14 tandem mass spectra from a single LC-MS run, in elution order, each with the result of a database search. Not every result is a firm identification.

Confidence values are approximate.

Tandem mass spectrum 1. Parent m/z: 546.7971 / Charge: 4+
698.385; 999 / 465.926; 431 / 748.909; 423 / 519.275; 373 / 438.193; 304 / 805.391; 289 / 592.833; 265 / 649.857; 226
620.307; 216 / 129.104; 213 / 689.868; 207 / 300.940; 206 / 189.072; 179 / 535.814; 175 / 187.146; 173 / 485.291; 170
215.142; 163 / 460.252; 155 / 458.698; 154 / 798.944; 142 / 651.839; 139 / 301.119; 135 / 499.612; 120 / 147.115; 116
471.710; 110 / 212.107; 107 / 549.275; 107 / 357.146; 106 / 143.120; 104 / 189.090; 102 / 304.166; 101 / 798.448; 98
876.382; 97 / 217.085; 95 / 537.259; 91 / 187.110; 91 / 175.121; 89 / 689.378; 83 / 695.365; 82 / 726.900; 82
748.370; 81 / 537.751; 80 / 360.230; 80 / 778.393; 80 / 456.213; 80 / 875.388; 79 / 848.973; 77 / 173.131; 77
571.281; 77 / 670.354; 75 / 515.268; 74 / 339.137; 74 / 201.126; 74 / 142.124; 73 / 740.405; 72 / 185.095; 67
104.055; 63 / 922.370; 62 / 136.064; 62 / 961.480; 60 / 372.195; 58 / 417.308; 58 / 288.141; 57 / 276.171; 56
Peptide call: LTDGTTVTPNNTASRPSKPAR
Posterior probability: 0.99
Fragment assignments:
int(TV-28) 173.131
y1 175.121
int(PS) 185.095
a2 187.146
int(TD-28) 189.090
int(TV) 201.126
int(PN) 212.107
b2 215.142
int(TD) 217.085
y13^3+ 465.926
y9^2+ 485.291
y14^3+ 499.612
y10^2+ 535.814
b6-18 571.281
y11^2+ 592.833
y12^2+ 649.857
b7-18 670.354
y13-18^2+ 689.378
y13-17^2+ 689.868
y13^2+ 698.385
y14-17^2+ 740.405
y14^2+ 748.909
y15^2+ 798.448
y15^2+ 13C 798.944
y16^2+ 848.973

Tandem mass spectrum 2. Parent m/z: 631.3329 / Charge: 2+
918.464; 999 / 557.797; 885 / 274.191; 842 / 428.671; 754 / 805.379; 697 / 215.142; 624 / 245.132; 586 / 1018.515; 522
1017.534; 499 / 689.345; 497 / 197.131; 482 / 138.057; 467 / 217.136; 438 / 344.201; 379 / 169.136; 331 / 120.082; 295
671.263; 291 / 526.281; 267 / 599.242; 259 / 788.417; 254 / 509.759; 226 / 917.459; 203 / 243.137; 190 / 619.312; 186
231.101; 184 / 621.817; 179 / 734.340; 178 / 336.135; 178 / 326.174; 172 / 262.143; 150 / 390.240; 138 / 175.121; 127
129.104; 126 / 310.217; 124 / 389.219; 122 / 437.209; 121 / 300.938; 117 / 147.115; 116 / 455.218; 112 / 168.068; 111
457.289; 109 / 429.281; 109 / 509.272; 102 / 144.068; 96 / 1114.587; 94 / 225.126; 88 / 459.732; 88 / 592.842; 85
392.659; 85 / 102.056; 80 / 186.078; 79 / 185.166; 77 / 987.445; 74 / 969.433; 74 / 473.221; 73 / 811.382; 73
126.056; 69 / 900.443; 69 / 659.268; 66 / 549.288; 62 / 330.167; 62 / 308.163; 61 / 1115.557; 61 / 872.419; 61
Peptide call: FPVIADNDKDK
Posterior probability: 0.99
Fragment assignments:
imm F 120.082
y1-18 129.104
y1 147.115
int(PV-28) 169.136
int(PV) 197.131
a2 217.136
b2 245.132
y2 262.143
int(PVI) 310.217
b3 344.201
y3 390.240
b4 457.289
y8^2+ 459.732
y9^2+ 509.272
y10-17^2+ 549.288
y10^2+ 557.797
y5 619.312
y6 734.340
y7 805.379
b8 872.419
y8 918.464
y9 1017.534
y10 1114.587
b10 1115.557
Likely co-fragmented peptide: ELTEVYHDVR, 2+, precursor 630.82. Ions: y1 175.121, b2 243.137, y2 274.191, y3 389.219, y4 526.281, y5 689.345, y6 788.417, y7 917.459, y8 1018.515

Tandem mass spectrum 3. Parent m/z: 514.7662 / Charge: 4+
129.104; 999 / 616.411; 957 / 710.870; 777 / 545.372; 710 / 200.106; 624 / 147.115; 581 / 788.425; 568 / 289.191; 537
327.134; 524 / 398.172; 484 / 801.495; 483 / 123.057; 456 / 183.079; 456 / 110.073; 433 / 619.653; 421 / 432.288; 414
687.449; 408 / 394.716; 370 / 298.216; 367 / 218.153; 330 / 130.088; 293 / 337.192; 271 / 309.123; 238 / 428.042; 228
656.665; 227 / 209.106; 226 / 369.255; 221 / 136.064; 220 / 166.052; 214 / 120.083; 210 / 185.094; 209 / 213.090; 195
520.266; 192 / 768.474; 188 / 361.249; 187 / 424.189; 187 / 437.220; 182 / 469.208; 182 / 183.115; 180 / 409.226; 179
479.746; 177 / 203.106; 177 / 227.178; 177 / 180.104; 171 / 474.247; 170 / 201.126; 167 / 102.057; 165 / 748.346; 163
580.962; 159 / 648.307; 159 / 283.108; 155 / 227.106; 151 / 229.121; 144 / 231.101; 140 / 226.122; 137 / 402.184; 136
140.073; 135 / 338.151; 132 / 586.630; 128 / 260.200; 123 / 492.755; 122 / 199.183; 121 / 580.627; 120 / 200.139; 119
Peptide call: AQVEAHPEMFKPQSVTEK
Posterior probability: 0.90
Fragment assignments:
imm E 102.057
imm H 110.073
imm F 120.083
y1-18 129.104
y1-17 130.088
y1 147.115
y3-18^2+ 180.104
b2-17 183.079
b2 200.106
int(EAH) 338.151
y7^2+ 394.716
int(VEAH) 437.220
y12^3+ 474.247
y15^3+ 586.630
y16^3+ 619.653
y12^2+ 710.870
y7 788.425

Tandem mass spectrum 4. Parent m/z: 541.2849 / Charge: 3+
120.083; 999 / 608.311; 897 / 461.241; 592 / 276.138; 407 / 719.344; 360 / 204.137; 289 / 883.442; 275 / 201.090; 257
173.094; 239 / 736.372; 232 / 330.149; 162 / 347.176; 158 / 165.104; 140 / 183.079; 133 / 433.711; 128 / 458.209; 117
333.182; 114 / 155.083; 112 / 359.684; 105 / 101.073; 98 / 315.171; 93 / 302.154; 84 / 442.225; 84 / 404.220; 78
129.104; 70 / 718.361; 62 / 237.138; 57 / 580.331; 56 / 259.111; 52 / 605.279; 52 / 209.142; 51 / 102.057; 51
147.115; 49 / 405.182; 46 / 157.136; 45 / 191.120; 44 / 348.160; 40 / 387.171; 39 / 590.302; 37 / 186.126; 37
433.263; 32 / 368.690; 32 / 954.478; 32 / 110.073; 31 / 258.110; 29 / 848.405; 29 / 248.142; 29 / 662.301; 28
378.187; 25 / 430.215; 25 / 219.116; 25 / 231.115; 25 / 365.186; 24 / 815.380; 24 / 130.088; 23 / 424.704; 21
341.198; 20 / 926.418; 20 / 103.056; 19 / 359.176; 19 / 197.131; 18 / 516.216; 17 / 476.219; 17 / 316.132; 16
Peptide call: HVPVFVQEDMVGHK
Posterior probability: 0.90
Fragment assignments:
imm Q 101.073
imm E 102.057
imm H 110.073
imm F 120.083
y1-18 129.104
y1-17 130.088
y1 147.115
a2 209.142
b2 237.138
y3 341.198
b4 433.263
b5 580.331
y7 815.380
y8-17 926.418
Likely co-fragmented peptide: EAFQFGAEGK, 2+, precursor 542.27. Ions: b2 201.090, y2 204.137, y3 333.182, b3 348.160, y4 404.220, y5 461.241, b4 476.219, y6 608.311, y7 736.372, y8 883.442, y9 954.478

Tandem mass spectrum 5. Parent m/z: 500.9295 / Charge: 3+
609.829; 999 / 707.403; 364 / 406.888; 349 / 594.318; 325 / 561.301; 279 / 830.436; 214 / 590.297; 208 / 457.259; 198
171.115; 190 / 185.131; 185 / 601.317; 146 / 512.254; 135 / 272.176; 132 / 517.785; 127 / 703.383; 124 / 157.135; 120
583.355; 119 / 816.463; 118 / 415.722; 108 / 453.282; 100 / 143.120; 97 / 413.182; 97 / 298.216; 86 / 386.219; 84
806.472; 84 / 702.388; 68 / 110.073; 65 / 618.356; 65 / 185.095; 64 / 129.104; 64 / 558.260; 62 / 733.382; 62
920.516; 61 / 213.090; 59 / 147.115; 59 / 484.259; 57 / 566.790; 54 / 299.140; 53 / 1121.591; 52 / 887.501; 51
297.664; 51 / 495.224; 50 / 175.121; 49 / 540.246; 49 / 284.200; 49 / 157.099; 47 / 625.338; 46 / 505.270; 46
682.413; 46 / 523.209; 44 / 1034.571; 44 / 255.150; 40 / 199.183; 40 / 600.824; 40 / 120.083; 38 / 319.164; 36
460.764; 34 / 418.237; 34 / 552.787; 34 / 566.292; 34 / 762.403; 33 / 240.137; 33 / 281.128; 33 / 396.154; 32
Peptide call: EKDNALPDLSVGDK
Posterior probability: 0.90
Fragment assignments:
y1-18 129.104
y1 147.115
b2-18 240.137
y3 319.164
y8^2+ 415.722
y4 418.237
y5 505.270
b5-18 540.246
b5 558.260
y6 618.356
y7 733.382
y8 830.436
Likely co-fragmented peptide: IGIPSNNVLHANPR, 3+, precursor 501.29. Ions: b2 171.115, y1 175.121, y2 272.176, b3 284.200, y3 386.219, y4 457.259, y5 594.318, y6 707.403, y7 806.472, y8 920.516, y10 1121.591

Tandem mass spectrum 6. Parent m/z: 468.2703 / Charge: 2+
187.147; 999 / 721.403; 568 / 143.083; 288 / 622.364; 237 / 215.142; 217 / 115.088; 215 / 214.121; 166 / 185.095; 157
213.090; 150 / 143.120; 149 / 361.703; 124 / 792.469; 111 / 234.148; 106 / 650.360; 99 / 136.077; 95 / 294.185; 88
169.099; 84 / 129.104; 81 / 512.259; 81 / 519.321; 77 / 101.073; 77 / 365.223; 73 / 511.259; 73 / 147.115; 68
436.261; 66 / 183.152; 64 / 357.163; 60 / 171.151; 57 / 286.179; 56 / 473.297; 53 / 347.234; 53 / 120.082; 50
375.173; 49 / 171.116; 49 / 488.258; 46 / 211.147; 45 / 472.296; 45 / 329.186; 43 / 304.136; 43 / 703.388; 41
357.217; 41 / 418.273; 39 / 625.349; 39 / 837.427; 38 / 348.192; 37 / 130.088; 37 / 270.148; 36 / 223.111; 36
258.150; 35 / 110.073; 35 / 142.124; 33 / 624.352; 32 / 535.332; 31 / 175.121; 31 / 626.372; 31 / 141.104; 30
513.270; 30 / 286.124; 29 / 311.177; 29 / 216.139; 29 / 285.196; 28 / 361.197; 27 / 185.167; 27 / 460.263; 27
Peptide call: TLAMTALSK
Posterior probability: 0.99
Fragment assignments:
y1-18 129.104
y1-17 130.088
y1 147.115
a2 187.147
b2 215.142
y2-18 216.139
y2 234.148
int(AMT-18) 286.124
b3 286.179
int(AMT) 304.136
y3 347.234
int(AMTA) 375.173
y4 418.273
y5 519.321
y6 650.360
y7-18 703.388
y7 721.403

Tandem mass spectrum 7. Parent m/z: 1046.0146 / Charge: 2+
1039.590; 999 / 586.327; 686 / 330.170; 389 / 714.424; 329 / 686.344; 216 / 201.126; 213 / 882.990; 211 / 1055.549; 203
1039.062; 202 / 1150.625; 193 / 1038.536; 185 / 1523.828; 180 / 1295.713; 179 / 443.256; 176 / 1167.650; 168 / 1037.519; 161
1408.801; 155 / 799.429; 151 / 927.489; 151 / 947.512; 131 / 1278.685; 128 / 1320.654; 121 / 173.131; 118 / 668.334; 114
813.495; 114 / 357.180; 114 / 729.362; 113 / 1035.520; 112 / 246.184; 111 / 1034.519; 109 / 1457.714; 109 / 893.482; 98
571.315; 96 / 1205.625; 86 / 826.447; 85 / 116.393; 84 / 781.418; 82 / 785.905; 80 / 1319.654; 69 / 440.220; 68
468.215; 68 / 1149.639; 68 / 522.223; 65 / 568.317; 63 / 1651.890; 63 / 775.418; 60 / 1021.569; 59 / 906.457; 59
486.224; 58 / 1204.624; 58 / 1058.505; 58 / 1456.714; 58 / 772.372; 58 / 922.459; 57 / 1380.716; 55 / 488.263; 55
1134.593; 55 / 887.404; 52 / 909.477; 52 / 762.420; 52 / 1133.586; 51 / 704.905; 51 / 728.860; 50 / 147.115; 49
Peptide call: FTSADIHDAVQMTSVNQAR
Posterior probability: 0.90
Fragment assignments:
y4 488.263
b5 522.223
y13^2+ 728.860
b7 772.372
y7 775.418
b8 887.404
y8 906.457
y9 1034.519
y9 13C 1035.520
y10 1133.586
y10 13C 1134.593
y11 1204.624
y11 13C 1205.625
y12 1319.654
y13 1456.714

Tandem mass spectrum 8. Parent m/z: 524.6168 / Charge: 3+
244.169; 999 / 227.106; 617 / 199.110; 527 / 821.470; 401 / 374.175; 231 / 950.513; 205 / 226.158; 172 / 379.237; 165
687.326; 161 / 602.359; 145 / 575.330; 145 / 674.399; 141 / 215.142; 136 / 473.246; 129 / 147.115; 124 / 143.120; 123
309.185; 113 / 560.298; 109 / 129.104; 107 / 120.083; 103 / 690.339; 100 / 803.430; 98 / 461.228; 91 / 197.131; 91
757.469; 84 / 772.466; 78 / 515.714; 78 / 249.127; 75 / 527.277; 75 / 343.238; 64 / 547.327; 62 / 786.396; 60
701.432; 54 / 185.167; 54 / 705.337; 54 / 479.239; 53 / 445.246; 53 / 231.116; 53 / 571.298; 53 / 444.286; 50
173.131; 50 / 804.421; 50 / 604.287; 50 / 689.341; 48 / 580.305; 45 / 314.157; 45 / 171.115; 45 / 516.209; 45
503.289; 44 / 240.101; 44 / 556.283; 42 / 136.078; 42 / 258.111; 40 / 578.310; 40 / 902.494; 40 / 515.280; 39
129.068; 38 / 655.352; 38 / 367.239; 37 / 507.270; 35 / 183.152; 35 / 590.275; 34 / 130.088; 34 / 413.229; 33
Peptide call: EIGIEQVIYHQSR
Posterior probability: 0.90
Fragment assignments:
imm Y 136.078
a2 215.142
y8-17^2+ 507.270
y4 527.277
y9-18^2+ 571.298
y9^2+ 580.305
y5 690.339
y6-17 786.396
y6 803.430
y7 902.494
Likely co-fragmented peptide: EFAVVNLEK, 2+, precursor 524.79. Ions: y1 147.115, y4 503.289, y5 602.359, y6 701.432, y7 772.466

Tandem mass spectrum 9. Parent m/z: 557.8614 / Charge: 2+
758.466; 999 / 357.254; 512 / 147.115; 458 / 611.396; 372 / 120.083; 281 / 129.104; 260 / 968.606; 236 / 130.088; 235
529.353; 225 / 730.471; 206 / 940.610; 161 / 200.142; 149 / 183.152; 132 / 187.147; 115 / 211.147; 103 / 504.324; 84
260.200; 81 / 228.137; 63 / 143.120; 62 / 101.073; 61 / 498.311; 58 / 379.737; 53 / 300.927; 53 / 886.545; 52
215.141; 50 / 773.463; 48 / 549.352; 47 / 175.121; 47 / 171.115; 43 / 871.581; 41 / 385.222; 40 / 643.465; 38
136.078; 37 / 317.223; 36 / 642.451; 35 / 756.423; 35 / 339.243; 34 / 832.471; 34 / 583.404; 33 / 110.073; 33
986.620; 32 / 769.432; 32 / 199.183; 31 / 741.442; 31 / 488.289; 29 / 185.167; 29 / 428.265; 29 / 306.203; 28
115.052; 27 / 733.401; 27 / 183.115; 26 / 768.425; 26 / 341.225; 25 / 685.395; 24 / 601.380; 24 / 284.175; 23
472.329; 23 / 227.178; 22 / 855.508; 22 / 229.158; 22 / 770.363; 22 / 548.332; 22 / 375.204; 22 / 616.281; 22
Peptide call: RVELLFPLK
Posterior probability: 0.99
Fragment assignments:
imm F 120.083
y1-18 129.104
y1-17 130.088
y1 147.115
int(PL-28) 183.152
int(LL-28) 199.183
int(PL) 211.147
int(LL) 227.178
y2 260.200
b5^2+ 306.203
y3-18 339.243
y3 357.254
b6^2+ 379.737
b3 385.222
b7^2+ 428.265
b4 498.311
y4 504.324
parent-17^2+ 549.352
a5 583.404
b5 611.396
a6 730.471
b6-17 741.442
b6 758.466
a8 940.610
b8 968.606

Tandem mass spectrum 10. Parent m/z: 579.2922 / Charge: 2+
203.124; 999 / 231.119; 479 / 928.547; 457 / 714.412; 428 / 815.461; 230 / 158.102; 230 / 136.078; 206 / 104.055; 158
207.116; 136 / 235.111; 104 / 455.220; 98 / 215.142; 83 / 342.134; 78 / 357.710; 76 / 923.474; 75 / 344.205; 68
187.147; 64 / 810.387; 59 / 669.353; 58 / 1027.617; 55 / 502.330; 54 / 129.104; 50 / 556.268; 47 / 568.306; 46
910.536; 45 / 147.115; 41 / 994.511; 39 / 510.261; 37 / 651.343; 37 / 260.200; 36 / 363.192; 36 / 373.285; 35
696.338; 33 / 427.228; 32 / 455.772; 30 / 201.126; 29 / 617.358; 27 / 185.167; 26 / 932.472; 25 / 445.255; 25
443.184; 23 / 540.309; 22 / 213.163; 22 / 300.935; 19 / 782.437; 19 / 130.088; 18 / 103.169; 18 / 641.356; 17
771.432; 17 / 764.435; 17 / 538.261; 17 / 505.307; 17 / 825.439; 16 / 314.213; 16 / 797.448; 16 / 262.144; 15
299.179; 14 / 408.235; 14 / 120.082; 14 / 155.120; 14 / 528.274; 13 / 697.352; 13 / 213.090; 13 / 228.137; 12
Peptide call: YALNWFTDK
Posterior probability: 0.99
Fragment assignments:
imm F 120.082
y1-18 129.104
y1-17 130.088
imm Y 136.078
y1 147.115
a2 207.116
b2 235.111
y2 262.144
y3 363.192
y4 510.261
y5 696.338
y6 810.387
y7 923.474
y8 994.511
Likely co-fragmented peptide: MVLTPDEILK, 2+, precursor 579.83. Ions: b2 231.119, y2 260.200, b3 344.205, y3 373.285, b4 445.255, y4 502.330, y5 617.358, y6 714.412, y7 815.461, y8 928.547, y9 1027.617

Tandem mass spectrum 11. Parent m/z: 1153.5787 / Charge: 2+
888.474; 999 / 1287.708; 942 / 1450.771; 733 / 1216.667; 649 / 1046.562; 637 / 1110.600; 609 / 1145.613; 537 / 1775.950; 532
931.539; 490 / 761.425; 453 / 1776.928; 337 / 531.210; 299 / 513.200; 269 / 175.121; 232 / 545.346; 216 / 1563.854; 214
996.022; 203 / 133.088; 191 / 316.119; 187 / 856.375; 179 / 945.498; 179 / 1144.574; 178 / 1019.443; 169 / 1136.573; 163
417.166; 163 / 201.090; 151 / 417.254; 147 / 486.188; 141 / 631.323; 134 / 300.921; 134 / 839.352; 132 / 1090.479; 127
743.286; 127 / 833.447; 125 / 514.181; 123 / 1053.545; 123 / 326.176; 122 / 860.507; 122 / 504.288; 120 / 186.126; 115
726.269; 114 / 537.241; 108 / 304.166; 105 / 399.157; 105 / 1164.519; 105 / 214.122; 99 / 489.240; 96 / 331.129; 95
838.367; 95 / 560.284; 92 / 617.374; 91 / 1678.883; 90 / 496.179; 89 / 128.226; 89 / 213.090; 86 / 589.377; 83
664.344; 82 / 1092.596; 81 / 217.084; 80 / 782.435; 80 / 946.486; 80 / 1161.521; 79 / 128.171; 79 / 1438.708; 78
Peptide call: AEDTNPDLYAAVDAVSEKLER
Posterior probability: 0.99
Fragment assignments:
y1 175.121
b2 201.090
int(PD) 213.090
int(DT) 217.084
y2 304.166
b3 316.119
int(PDL) 326.176
int(DTN) 331.129
b4-18 399.157
b4 417.166
y3 417.254
int(PDLY) 489.240
b5-18 513.200
b5-17 514.181
b5 531.210
y4 545.346
b7-17 726.269
b7 743.286
y6 761.425
y14^2+ 782.435
b8-18 838.367
b8-17 839.352
b8 856.375
y7 860.507
y16^2+ 888.474
y8 931.539
y17^2+ 945.498
y18^2+ 996.022
b9 1019.443
y9 1046.562
y19^2+ 1053.545
b10 1090.479
parent-18^2+ 1144.574
b11 1161.521
y11 1216.667
y12 1287.708
y13 1450.771
y14 1563.854
y15 1678.883
y16 1775.950

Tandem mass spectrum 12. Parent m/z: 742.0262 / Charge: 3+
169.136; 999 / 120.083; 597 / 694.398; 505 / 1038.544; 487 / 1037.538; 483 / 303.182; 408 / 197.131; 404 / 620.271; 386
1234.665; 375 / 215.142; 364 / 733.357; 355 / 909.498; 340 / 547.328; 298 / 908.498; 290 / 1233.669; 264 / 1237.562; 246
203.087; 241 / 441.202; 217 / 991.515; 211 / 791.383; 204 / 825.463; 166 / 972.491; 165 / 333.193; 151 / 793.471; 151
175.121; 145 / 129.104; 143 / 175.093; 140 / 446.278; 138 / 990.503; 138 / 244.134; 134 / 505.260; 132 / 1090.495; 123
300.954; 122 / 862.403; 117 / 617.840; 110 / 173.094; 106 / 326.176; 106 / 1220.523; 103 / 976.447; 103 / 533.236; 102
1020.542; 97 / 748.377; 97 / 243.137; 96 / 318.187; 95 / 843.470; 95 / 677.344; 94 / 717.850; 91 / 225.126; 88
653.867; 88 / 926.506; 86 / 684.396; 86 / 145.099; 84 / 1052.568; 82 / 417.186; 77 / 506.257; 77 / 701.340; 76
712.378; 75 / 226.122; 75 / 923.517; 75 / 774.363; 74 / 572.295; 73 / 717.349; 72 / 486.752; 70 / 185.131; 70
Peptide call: MAVDFLNPVFNNELSDDQR
Posterior probability: 0.99
Fragment assignments:
imm F 120.083
a2 175.093
y1 175.121
b2 203.087
y2 303.182
b4 417.186
y4 533.236
y5 620.271
b6 677.344
int(PVFNNE) 701.340
y12^2+ 717.349
y12^2+ 13C 717.850
y6 733.357
y13^2+ 774.363
b7 791.383
y7 862.403
y8 976.447
y9 1090.495
y10-17 1220.523
y10 1237.562

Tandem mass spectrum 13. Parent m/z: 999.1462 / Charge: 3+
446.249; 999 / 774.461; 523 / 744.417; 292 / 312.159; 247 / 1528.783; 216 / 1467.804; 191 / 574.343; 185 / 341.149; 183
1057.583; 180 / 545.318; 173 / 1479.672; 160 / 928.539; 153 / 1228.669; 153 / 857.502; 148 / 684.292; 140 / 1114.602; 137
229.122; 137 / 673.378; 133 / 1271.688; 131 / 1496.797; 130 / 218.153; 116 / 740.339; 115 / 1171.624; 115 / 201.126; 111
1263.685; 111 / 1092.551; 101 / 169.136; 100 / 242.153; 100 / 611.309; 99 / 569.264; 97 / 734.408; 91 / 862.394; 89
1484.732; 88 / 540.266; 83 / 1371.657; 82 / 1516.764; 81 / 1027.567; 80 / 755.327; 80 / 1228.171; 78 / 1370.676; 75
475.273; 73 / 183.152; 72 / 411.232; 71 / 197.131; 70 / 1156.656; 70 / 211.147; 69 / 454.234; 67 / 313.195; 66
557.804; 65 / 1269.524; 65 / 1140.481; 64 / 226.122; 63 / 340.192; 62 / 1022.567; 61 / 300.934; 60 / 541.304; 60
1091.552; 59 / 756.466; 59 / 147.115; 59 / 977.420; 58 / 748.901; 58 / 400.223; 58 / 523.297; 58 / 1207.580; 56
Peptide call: LENYINDHYQLLPLEYDGWEEWR
Posterior probability: 0.60
Fragment assignments:
y11^2+ 740.339
b7 862.394
y7 977.420
y8 1140.481
y9 1269.524
y11 1479.672
b12 1516.764

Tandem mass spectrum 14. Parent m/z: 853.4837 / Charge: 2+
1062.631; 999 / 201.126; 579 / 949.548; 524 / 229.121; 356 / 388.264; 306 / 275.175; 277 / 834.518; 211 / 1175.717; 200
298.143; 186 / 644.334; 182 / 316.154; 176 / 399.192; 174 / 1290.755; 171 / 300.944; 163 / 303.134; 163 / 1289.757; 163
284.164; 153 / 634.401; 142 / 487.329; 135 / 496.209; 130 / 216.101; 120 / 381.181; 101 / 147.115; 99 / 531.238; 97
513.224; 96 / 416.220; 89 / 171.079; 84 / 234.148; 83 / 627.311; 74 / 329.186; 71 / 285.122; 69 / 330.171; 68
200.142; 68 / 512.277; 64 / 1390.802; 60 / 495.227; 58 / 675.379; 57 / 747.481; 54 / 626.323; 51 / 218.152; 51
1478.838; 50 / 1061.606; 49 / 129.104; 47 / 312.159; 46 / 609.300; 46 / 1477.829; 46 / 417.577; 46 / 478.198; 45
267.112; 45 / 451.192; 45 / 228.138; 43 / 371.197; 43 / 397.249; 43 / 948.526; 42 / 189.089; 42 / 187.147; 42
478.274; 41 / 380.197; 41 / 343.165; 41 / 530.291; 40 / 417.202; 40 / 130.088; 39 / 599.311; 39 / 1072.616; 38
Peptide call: DLSTNILDSLFVLGAK
Posterior probability: 0.99
Fragment assignments:
y1-18 129.104
y1-17 130.088
y1 147.115
int(ST-18) 171.079
int(ST) 189.089
y2-18 200.142
a2 201.126
int(TN) 216.101
y2 218.152
int(NI) 228.138
b2 229.121
y3 275.175
int(STN-18) 285.122
b3-18 298.143
int(STN) 303.134
b3 316.154
int(TNI) 329.186
y4 388.264
b4-18 399.192
int(LSTN) 416.220
b4 417.202
y5 487.329
b6-18 626.323
b6-17 627.311
y6 634.401
b6 644.334
y7 747.481
y8 834.518
y9 949.548
y10 1062.631
y11 1175.717
y12 1289.757
y12 13C 1290.755
y13 1390.802
y14 1477.829
y14 13C 1478.838

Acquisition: Conditions of this sample: material: bacterial cells; medium: meat simulation medium; time: exponential growth phase. Digestion protease: trypsin. Instrument: Q Exactive HF-X (fragmentation by HCD).